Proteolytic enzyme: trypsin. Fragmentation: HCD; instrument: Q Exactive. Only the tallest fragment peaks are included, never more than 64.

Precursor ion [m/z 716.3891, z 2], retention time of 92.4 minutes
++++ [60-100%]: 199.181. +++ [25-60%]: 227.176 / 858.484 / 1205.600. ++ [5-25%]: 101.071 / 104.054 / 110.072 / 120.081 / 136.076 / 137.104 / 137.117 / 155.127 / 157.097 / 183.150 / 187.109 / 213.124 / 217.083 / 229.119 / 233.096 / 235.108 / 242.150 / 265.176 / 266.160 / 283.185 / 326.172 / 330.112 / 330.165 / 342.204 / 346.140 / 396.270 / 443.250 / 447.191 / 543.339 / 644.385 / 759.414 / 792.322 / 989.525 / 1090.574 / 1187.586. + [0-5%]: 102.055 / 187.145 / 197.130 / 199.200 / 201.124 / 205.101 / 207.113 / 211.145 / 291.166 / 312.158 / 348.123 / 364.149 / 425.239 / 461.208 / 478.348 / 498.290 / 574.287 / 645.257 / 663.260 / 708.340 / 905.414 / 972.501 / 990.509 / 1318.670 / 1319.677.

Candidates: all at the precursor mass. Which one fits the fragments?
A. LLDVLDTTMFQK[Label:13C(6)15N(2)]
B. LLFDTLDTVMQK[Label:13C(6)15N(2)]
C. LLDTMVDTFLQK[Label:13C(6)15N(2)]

Candidate C, LLDTMVDTFLQK[Label:13C(6)15N(2)].

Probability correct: 99%
Peaks accounted for: 101.07 is immonium Q | 104.05 is immonium M | 120.08 is immonium F | 137.12 is y1-H2O | 155.13 is y1 | 199.18 is a2 | 201.12 is int(LD-CO) | 205.10 is int(TM-CO) | 217.08 is int(DT) | 227.18 is b2 | 229.12 is int(LD) | 233.10 is int(TM) | 242.15 is int(LQ) | 265.18 is y2-H2O | 266.16 is y2-NH3 | 283.19 is y2 | 312.16 is int(LDT-H2O) | 330.11 is int(DTM-H2O) | 330.17 is int(LDT) | 342.20 is b3 | 346.14 is int(DTF-H2O) | 348.12 is int(DTM) | 364.15 is int(DTF) | 396.27 is y3 | 425.24 is b4-H2O | 443.25 is b4 | 447.19 is int(DTMV) | 461.21 is int(LDTM) | 543.34 is y4 | 574.29 is b5 | 644.39 is y5 | 759.41 is y6 | 858.48 is y7 | 972.50 is y8-NH3 | 989.53 is y8 | 1090.57 is y9 | 1187.59 is y10-H2O | 1205.60 is y10 | 1318.67 is y11 | 1319.68 is y11 M+1